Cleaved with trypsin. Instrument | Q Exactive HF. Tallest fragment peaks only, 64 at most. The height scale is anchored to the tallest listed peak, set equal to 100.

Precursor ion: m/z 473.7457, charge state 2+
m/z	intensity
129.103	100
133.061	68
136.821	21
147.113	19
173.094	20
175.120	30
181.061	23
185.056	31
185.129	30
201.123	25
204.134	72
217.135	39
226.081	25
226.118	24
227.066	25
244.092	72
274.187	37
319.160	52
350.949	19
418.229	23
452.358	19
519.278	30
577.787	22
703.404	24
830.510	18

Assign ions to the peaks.
129.103 (y1-H2O+), 147.113 (y1+), 204.134 (y2+), 226.081 (b2-H2O+), 227.066 (b2-NH3+), 244.092 (b2+), 319.160 (y3+), 418.229 (y4+), 519.278 (y5+), 703.404 (y7+)

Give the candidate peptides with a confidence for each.
DQALTVDGK (very high, 99%)